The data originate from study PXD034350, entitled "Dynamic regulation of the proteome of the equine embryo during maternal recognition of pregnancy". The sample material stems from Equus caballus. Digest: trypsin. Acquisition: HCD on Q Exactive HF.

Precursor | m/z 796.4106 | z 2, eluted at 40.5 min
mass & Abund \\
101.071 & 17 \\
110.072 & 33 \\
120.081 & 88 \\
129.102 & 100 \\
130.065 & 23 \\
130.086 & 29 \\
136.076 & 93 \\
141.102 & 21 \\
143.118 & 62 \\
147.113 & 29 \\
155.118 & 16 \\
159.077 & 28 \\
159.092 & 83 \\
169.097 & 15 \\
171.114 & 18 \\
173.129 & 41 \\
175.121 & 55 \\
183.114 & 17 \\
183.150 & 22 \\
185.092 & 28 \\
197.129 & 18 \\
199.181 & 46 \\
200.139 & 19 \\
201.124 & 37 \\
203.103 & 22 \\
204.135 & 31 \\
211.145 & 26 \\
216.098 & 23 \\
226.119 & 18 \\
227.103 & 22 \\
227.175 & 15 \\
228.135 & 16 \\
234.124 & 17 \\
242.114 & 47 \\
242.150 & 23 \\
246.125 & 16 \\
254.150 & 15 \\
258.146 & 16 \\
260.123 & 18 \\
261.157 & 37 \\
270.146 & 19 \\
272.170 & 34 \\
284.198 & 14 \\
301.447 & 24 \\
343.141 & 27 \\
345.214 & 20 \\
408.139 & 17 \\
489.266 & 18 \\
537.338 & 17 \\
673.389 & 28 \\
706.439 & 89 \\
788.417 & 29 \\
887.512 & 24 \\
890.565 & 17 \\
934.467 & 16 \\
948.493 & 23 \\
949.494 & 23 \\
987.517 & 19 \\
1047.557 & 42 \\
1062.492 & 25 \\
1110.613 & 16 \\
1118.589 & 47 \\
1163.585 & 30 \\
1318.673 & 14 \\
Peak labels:
ion	m/z
y1	147.113
y4	489.266
y6	673.389
y8	887.512
y9	1047.557
y10	1118.589
y1-H2O	129.102
y1-NH3	130.086
b3-H2O	343.141
a2	246.125
imm(W)	159.092
Proposed peptides:
1. WSSLAC(cam)TIALD(cam)AVK, unlikely
Neutral mass: 1590.807 Da